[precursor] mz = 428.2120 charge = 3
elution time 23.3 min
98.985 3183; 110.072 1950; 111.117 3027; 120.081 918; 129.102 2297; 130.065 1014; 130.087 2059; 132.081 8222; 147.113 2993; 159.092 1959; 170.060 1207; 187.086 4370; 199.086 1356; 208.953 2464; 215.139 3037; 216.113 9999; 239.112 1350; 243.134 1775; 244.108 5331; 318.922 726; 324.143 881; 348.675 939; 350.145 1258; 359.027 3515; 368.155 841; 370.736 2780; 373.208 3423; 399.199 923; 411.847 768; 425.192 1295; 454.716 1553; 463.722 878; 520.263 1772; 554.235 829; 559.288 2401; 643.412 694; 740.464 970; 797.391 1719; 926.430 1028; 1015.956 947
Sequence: GWIETHWPEK
Chance of being right: 99%
Modified residues: none
Molecular formula: C61H83N15O16
Calculated monoisotopic mass: 1281.6142 Da
Error: -0.0 ppm
Intensity explained: 59%
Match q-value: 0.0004
Source protein: Metal-dependent hydrolase (CCNA_00695, A0A0H3C7L1)
Protein positions: 129-138
Precursor neutral mass: 1281.614 Da
Order not shown by the fragments: G1-W2, P8-E9
Peaks accounted for: a2 (216.11), b2 (244.11), y3 (373.21), int. IE-CO (215.14), y1 (147.11), y4 (559.29), y1-H2O (129.10), y1-NH3 (130.09), immonium W (159.09), immonium H (110.07), int. IE (243.13), y8^2+ (520.26), y6 (797.39), y7-H2O^2+ (454.72), int. TH (239.11), int. THW (425.19), int. ETH-H2O (350.15), y7 (926.43), y5^2+ (348.68), y6^2+ (399.20), int. HW (324.14), y7^2+ (463.72), int. ETH (368.16), int. ETHW (554.24)

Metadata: The material is from Caulobacter vibrioides NA1000. The study examines three hipBA toxin-antitoxin modules in Caulobacter crescentus and their role in antibiotic persistence and phosphorylation of aminoacyl-tRNA synthetases. These runs are an initial phosphoproteome of unstressed wild-type NA1000 in exponential growth, analysed as strong cation exchange fractions enriched for phosphopeptides. Sample details: strain: NA1000; material: cells; genotype: wild type; time: exponential phase; medium: PYE; extract: SCX fraction, IMAC phosphopeptide enrichment. Digestion of the proteins employed trypsin. Recorded with HCD fragmentation (instrument: Q Exactive).